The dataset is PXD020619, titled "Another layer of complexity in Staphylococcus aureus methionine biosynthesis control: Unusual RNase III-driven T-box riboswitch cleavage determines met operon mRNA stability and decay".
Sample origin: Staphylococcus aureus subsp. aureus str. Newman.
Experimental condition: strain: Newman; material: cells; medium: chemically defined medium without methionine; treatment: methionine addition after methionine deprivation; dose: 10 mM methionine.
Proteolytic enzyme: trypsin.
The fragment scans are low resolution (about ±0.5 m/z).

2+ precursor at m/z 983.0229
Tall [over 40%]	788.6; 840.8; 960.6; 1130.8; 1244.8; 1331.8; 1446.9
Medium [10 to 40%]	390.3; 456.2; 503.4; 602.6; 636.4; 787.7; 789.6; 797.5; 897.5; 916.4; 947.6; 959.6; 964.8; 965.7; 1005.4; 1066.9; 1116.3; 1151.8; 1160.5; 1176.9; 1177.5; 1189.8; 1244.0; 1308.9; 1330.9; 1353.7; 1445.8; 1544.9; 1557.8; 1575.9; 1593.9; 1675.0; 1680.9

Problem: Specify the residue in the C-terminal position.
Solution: That is lysine (K).

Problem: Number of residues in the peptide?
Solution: 18 residues.

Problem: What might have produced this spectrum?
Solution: GNISFDSNGIGDWVIVK[Label:13C(6)15N(2)]K[Label:13C(6)15N(2)]
Reliability: 0.99
Other candidates: none

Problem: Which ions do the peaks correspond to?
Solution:
390.3,y(3)
503.4,y(4)
602.6,y(5)
788.6,y(6)
960.6,y(8)
1130.8,y(10)
1244.8,y(11)
1331.8,y(12)
1446.9,y(13)
1593.9,y(14)
797.5,y(14)(2+)
1680.9,y(15)
840.8,y(15)(2+)
897.5,y(16)(2+)
1005.4,b(10)
1177.5,b(12)
1160.5,b(12)-NH3
1445.8,b(14)-NH3
1557.8,b(15)-H2O
1575.9,y(14)-H2O or b(15)
789.6,y(6) iso1